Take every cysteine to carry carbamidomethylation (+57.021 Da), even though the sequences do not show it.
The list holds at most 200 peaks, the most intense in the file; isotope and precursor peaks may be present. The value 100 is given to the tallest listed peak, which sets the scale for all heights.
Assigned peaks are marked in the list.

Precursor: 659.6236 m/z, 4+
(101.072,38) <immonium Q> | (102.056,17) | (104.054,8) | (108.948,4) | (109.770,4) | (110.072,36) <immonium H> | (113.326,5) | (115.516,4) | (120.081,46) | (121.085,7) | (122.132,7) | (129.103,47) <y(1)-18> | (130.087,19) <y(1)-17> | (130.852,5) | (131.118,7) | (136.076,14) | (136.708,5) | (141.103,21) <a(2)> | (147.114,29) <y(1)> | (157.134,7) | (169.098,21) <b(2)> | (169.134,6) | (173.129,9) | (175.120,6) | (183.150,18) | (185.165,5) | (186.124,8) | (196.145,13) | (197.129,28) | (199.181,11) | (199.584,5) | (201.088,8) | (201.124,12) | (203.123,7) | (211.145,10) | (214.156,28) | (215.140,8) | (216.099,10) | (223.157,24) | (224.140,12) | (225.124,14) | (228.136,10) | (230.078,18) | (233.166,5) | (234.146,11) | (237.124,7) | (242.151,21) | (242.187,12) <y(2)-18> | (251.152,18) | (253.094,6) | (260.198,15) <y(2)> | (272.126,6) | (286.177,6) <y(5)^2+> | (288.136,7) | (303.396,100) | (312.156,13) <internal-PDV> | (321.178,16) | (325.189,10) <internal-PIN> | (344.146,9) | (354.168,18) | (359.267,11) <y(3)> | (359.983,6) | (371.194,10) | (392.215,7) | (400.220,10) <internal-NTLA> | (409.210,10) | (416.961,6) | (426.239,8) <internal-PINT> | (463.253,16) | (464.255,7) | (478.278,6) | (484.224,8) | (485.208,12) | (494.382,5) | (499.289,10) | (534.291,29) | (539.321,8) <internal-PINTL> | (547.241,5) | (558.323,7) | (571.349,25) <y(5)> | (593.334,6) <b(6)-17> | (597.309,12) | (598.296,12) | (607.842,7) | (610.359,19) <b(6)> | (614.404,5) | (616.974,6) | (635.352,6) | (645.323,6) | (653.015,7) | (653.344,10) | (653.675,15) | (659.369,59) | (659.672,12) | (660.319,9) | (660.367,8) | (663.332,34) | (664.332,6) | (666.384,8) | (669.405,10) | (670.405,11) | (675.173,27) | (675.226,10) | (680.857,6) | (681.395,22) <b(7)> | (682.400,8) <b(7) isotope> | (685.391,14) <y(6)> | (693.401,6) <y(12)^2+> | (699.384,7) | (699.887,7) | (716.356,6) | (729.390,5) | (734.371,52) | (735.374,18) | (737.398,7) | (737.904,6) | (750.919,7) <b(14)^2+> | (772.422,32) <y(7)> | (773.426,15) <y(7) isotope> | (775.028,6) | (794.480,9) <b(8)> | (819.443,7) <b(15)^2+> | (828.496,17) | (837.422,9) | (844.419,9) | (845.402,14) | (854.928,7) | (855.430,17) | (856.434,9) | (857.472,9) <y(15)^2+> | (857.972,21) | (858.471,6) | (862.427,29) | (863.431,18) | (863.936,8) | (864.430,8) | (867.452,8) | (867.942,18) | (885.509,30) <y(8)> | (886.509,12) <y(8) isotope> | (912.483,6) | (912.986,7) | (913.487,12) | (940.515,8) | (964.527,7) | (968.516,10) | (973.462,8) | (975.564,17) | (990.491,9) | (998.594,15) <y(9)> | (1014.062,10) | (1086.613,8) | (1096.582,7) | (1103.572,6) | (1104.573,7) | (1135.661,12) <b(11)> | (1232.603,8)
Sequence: APINTLALQNVDHLHILSNPDVLK
Chance of being right: 99%
Other contenders: none close
Mass error: +6.0 ppm
Intensity explained: 27%
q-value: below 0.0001
Residues the ladder does not order: A1-P2, I3-L6, N10-V11, H13-L14, P20-D21
Likely interfering peptide: QLEMLKELQQAEAAASSK (3+, m/z 659.02): y(2) 234.146, b(2) 242.151, y(3) 321.178, b(3) 371.194, y(4) 392.215, y(5) 463.253, y(6) 534.291, y(7) 663.332, y(8) 734.371, y(9) 862.427, y(10) 990.491, y(11) 1103.572

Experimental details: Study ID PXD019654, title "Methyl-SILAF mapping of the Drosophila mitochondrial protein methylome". Sample source (organism): Drosophila melanogaster. Protease: trypsin. Peptides were fragmented with HCD.